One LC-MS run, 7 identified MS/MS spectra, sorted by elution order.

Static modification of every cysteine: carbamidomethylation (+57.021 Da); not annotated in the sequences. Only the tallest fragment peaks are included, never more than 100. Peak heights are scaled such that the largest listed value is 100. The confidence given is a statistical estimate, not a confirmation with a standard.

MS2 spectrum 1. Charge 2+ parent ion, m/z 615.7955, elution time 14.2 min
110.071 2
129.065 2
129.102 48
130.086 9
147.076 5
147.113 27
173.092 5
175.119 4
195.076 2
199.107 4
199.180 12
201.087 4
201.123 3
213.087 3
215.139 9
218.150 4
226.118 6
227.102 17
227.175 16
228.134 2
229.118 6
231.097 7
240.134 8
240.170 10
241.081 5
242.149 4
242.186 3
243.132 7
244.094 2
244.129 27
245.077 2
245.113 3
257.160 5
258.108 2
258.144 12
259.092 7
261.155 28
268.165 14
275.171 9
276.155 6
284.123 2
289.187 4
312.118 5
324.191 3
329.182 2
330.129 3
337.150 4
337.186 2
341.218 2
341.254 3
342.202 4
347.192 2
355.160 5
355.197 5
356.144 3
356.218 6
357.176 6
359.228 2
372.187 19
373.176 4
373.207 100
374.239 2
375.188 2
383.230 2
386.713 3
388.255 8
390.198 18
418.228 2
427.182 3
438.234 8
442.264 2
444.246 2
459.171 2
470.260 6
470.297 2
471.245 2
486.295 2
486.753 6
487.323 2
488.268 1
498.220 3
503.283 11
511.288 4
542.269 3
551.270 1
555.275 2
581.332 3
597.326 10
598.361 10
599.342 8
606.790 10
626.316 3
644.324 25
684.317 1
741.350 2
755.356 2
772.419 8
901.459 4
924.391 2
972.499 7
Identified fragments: y1 +K = 147.113; y2 +A = 218.150; y3 +A = 289.187; y4 +E = 418.228; y6 +PE = 644.324; y7 +K = 772.419; y7^2 = 386.713; y8 +E = 901.459; y9 +A = 972.499; y9^2 = 486.753; y10^2 +E = 551.270; b2 +EE = 259.092; b3 +A = 330.129; b4 +E = 459.171; b6 +KP = 684.317; y1-H2O = 129.102; y1-NH3 = 130.086; y2-NH3 = 201.123; y6-H2O = 626.316; y10-H2O^2 = 542.269; b2-H2O = 241.081; b3-H2O = 312.118; b8-H2O = 924.391; b9-H2O^2 = 498.220; a2 = 231.097; precursor-H2O^2 = 606.790; internal AEK = 329.182; internal EKP-H2O = 337.186; internal EKP = 355.197; internal PEE = 356.144; internal PEEA = 427.182
Suggested sequence: EEAEKPEEAAK (prob. 99%)
Modifications: none
Calculated monoisotopic mass: 1229.5776 Da
Matched intensity: 30%
Source protein: Glucosidase 2 subunit beta (PRKCSH, Q28034)
Position in protein: 180-190
Observed mass: 1229.576 Da
Stretches of unproven order: none

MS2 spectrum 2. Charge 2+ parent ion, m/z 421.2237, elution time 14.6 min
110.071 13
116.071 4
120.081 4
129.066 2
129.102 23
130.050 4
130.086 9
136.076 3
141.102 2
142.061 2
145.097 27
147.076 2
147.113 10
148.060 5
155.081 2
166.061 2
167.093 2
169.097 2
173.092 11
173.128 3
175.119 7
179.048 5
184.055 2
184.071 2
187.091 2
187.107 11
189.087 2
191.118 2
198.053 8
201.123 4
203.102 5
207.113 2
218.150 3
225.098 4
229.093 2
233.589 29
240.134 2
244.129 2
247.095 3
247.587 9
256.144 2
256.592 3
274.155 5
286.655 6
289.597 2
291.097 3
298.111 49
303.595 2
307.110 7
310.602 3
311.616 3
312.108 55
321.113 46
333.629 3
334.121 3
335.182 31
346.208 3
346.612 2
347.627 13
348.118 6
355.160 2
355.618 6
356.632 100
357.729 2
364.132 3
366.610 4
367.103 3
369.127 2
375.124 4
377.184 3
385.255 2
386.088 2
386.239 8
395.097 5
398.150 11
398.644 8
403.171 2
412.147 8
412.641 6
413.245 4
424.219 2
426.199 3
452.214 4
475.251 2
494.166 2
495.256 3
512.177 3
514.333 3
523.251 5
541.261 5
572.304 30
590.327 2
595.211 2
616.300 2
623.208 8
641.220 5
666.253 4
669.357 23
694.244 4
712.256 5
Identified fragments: y1 +K = 147.113; y2 +A = 218.150; y4 +GA = 346.208; y5 +E = 475.251; y6 +P = 572.304; y6^2 = 286.655; y7 +P = 669.357; y7^2 = 335.182; b2 +TA = 173.092; y1-H2O = 129.102; y1-NH3 = 130.086; y2-NH3 = 201.123; b2-H2O = 155.081; a2 = 145.097; internal PEGA = 355.160; internal PEGAA = 426.199; internal PPEGA = 452.214; internal PPEGAA = 523.251
Suggested sequence: TAPPEGAAK (prob. 99%)
Modifications: none
Calculated monoisotopic mass: 840.4341 Da
Matched intensity: 25%
Source protein: G protein regulated inducer of neurite outgrowth 1 (GPRIN1, F1N748)
Position in protein: 928-936
Observed mass: 840.433 Da
Stretches of unproven order: T1-A2, G6-A7

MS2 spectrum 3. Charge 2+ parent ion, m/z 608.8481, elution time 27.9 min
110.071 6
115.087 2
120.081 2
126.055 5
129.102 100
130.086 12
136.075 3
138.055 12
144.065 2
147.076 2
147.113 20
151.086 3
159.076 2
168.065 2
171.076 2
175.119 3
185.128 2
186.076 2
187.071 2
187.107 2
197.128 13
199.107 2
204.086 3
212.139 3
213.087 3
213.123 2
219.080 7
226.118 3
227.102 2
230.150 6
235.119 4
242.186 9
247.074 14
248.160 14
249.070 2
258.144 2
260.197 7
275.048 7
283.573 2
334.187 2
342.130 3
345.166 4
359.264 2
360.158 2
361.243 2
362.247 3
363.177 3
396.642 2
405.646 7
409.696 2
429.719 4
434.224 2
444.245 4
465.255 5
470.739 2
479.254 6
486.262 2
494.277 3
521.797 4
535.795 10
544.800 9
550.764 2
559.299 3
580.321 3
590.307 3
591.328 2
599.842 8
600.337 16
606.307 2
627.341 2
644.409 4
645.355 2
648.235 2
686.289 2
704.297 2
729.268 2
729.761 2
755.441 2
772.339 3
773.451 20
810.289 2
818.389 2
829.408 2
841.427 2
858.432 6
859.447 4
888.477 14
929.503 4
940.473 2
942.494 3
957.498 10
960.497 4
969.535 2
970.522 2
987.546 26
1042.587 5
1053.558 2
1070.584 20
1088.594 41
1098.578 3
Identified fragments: y1 +K = 147.113; y2 +L = 260.197; y3 +V = 359.264; y5 +RE = 644.409; y6 +E = 773.451; y7 +D = 888.477; y8 +V = 987.546; y8^2 = 494.277; y9 +T = 1088.594; y9^2 = 544.800; b2 +KT = 230.150; b4 +VD = 444.245; b7 +ERE = 858.432; b7^2 = 429.719; b8 +V = 957.498; b8^2 = 479.254; b9 +L = 1070.584; b9^2 = 535.795; y1-H2O = 129.102; y1-NH3 = 130.086; y2-H2O = 242.186; y6-H2O = 755.441; y8-H2O = 969.535; y8-NH3 = 970.522; b2-H2O = 212.139; b2-NH3 = 213.123; b8-NH3 = 940.473; b8-NH3^2 = 470.739; b9-NH3 = 1053.558; a8 = 929.503; a9 = 1042.587; precursor-H2O^2 = 599.842; precursor-NH3^2 = 600.337
Suggested sequence: KTVDEREVLK (prob. 99%)
Modifications: none
Calculated monoisotopic mass: 1215.6823 Da
Matched intensity: 63%
Source protein: Cyclic nucleotide-gated channel alpha-1 (CNGA1, Q00194)
Position in protein: 444-453
Observed mass: 1215.682 Da
Stretches of unproven order: R6-E7

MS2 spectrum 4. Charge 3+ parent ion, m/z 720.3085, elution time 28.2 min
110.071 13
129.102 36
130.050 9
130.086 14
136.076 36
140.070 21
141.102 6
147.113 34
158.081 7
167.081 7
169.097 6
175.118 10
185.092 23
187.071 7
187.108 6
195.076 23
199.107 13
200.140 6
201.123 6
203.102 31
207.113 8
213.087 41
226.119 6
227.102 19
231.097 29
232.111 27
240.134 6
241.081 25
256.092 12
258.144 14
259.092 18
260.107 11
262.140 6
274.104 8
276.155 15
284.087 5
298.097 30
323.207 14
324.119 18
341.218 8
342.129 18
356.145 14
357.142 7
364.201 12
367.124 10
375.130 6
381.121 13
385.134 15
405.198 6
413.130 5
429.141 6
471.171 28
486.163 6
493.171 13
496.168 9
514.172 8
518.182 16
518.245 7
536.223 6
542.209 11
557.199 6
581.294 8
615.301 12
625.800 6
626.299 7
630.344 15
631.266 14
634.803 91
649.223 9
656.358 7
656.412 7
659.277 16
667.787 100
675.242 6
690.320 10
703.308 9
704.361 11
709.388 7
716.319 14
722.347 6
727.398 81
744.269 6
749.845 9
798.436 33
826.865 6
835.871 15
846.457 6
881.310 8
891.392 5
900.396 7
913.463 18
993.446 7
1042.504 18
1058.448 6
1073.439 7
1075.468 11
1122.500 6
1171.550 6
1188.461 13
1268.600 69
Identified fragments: y1 +K = 147.113; y2 +E = 276.155; y3 +E = 405.198; y3^2 = 203.102; y5 +PK = 630.344; y6 +P = 727.398; y6^2 = 364.201; y7 +A = 798.436; y8 +D = 913.463; y9 +E = 1042.504; y10 +E = 1171.550; y11 +P = 1268.600; y11^2 = 634.803; y13^2 +TE = 749.845; y15^2 +GD = 835.871; y16^2 +E = 900.396; b2 +ET = 231.097; y1-H2O = 129.102; y1-NH3 = 130.086; y2-H2O = 258.144; y6-H2O = 709.388; y11-H2O^2 = 625.800; y12-H2O^2 = 690.320; y15-H2O^2 = 826.865; y16-H2O^2 = 891.392; b2-H2O = 213.087; b3-H2O = 342.129; b4-H2O = 471.171; b7-H2O = 744.269; internal AP-CO = 141.102; internal AP = 169.097; internal EG = 187.071; internal EP-CO = 199.107; internal EP = 227.102; internal EE-H2O = 241.081; internal GDT-H2O = 256.092; internal EE = 259.092; internal GDT = 274.104; internal PPK = 323.207; internal EPE = 356.145; internal PEEDA = 542.209; internal PPKEE = 581.294; y11-H2O^2 M+1 = 626.299
Suggested sequence: ETEEGDTEPEEDAPPKEEK (prob. 99%)
Modifications: none
Calculated monoisotopic mass: 2157.9073 Da
Matched intensity: 55%
Observed mass: 2157.904 Da
Stretches of unproven order: E1-T2, G5-D6, T7-E8, P15-K16

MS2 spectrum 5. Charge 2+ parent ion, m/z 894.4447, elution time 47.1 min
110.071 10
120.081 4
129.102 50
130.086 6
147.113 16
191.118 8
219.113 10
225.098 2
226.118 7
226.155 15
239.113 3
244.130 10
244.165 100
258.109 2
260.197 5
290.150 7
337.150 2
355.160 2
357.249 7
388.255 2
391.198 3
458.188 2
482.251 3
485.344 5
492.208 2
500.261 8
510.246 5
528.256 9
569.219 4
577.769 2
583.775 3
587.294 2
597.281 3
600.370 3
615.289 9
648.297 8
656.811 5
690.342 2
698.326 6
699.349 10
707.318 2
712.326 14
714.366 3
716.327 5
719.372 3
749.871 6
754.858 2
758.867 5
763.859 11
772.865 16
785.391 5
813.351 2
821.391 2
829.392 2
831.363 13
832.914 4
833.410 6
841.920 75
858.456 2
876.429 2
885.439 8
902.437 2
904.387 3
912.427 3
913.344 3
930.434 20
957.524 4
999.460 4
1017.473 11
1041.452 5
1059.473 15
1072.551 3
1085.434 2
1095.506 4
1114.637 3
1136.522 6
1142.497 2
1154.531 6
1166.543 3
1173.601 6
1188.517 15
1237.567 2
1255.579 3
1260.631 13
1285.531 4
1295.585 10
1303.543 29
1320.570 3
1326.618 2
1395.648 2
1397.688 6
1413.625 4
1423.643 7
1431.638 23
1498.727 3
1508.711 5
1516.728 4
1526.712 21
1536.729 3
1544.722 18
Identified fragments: y1 +K = 147.113; y2 +P = 244.165; y3 +I = 357.249; y4 +K = 485.344; y5 +D = 600.370; y7 +EE = 858.456; y8 +V = 957.524; y9 +D = 1072.551; y10 +T = 1173.601; y11 +S = 1260.631; y12 +H = 1397.688; y12^2 = 699.349; y13 +T = 1498.727; y13^2 = 749.871; y14^2 +A = 785.391; b2 +AF = 219.113; b3 +A = 290.150; b4 +T = 391.198; b5 +H = 528.256; b6 +S = 615.289; b8 +TD = 831.363; b9 +V = 930.434; b10 +E = 1059.473; b11 +E = 1188.517; b12 +D = 1303.543; b13 +K = 1431.638; b14 +I = 1544.722; b14^2 = 772.865; b15^2 +P = 821.391; y1-H2O = 129.102; y1-NH3 = 130.086; y2-H2O = 226.155; y12-H2O^2 = 690.342; b5-H2O = 510.246; b6-H2O = 597.281; b7-H2O = 698.326; b8-H2O = 813.351; b9-H2O = 912.427; b12-H2O = 1285.531; b13-H2O = 1413.625; b13-H2O^2 = 707.318; b14-H2O = 1526.712; b14-H2O^2 = 763.859; a2 = 191.118; a5 = 500.261; a6 = 587.294; a9 = 902.437; a14 = 1516.728; precursor-H2O^2 = 885.439; internal HS = 225.098; internal TH = 239.113; internal DK = 244.130; immonium H = 110.071; immonium F = 120.081
Suggested sequence: AFATHSTDVEEDKIPK (prob. 99%)
Modifications: none
Calculated monoisotopic mass: 1786.8737 Da
Matched intensity: 69%
Source protein: S-arrestin (SAG, P08168)
Position in protein: 151-166
Observed mass: 1786.875 Da
Stretches of unproven order: A1-F2

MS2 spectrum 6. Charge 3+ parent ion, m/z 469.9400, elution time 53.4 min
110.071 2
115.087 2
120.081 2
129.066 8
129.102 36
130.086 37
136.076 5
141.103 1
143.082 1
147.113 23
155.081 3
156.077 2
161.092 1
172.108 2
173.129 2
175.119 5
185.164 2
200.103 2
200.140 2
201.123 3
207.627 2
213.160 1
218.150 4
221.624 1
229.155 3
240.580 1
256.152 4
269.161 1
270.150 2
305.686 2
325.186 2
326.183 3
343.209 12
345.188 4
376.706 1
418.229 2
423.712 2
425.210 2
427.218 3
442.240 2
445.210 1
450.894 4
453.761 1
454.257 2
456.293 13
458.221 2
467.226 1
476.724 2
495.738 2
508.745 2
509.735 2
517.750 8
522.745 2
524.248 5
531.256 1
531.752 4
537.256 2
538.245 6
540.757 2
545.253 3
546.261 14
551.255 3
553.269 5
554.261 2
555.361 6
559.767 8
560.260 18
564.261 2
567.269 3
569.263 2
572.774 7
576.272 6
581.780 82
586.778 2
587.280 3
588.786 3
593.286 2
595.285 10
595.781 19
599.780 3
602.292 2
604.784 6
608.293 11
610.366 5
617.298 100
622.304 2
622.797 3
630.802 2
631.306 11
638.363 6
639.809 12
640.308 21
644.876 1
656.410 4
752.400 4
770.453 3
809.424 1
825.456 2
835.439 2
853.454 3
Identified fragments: y1 +R = 175.119; y3 +PA = 343.209; y3^2 = 172.108; y4 +L = 456.293; y5 +V = 555.361; y6 +T = 656.410; y7 +N = 770.453; y11^2 = 610.366; b3 +TSR = 345.188; b4 +P = 442.240; b4^2 = 221.624; b5^2 +P = 270.150; b6 +V = 638.363; b7 +N = 752.400; b7^2 = 376.706; b8 +T = 853.454; y3-NH3 = 326.183; y12-H2O^2 = 644.876; b4-NH3 = 425.210; b8-H2O = 835.439; a2 = 161.092; a8 = 825.456
Suggested sequence: TSRPPVNTVLPAR (prob. 90%)
Modifications: none
Calculated monoisotopic mass: 1406.7994 Da
Matched intensity: 13%
Source protein: RPE-retinal G protein-coupled receptor (RGR, P47803)
Position in protein: 206-218
Observed mass: 1406.798 Da
Stretches of unproven order: T1-S2, P11-A12

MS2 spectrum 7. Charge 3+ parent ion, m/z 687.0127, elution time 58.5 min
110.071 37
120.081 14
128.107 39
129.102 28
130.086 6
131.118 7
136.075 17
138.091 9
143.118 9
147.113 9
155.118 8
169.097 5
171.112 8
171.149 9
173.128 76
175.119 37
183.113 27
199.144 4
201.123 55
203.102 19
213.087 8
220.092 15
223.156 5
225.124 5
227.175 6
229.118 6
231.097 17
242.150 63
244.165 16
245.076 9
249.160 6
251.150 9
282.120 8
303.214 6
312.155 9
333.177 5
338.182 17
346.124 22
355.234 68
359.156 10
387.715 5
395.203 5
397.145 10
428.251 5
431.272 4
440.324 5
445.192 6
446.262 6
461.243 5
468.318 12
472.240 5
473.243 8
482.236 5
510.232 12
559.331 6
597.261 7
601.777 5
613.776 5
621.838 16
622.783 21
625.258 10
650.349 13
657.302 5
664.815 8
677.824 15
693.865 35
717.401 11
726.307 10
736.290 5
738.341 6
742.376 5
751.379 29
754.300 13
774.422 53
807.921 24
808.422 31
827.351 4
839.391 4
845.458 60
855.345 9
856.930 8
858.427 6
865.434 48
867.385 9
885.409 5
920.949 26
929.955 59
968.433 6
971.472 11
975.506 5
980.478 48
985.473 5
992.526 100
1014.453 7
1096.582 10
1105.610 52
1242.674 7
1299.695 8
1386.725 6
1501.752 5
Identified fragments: y1 +R = 175.119; y2 +K = 303.214; y3 +Q = 431.272; y4 +Q = 559.331; y6 +GT = 717.401; y7 +G = 774.422; y7^2 = 387.715; y8 +A = 845.458; y9 +F = 992.526; y10 +L = 1105.610; y11 +H = 1242.674; y11^2 = 621.838; y12 +G = 1299.695; y12^2 = 650.349; y13 +S = 1386.725; y13^2 = 693.865; y14 +D = 1501.752; y14^2 = 751.379; y15^2 +L = 807.921; y16^2 +D = 865.434; y17^2 +E = 929.955; y18^2 +T = 980.478; b2 +VT = 201.123; b4 +ED = 445.192; y9-NH3 = 975.506; y14-H2O^2 = 742.376; y17-H2O^2 = 920.949; y18-H2O^2 = 971.472; b2-H2O = 183.113; b3-H2O = 312.155; a2 = 173.128; internal TE-CO = 203.102; internal TE-H2O = 213.087; internal HL-CO = 223.156; internal DL = 229.118; internal TE = 231.097; internal ED = 245.076; internal HL = 251.150; internal SGH = 282.120; internal TED = 346.124; internal SGHL = 395.203; internal DSGH = 397.145; immonium H = 110.071; immonium F = 120.081; y15^2 M+1 = 808.422
Suggested sequence: VTEDLDSGHLFAGGTQQKR (prob. 99%)
Modifications: none
Calculated monoisotopic mass: 2058.0130 Da
Matched intensity: 63%
Source protein: Retinal-specific phospholipid-transporting ATPase ABCA4 (ABCA4, F1MWM0)
Position in protein: 1276-1294
Observed mass: 2058.016 Da
Stretches of unproven order: G14-T15

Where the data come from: Species of origin: Bos taurus. Rod outer segments in LiP buffer, calmodulin titration, 5 min proteinase K or water, boiled, deoxycholate, TCEP/iodoacetamide, trypsin/Lys-C, C18 cleanup; Easy-nLC 1200 C18 120 min gradient, Orbitrap Exploris 480, 41-window DIA; pooled DDA for library. Proteins were digested with trypsin. The peptide ions were fragmented by HCD; the mass spectrometer was Orbitrap Exploris 480.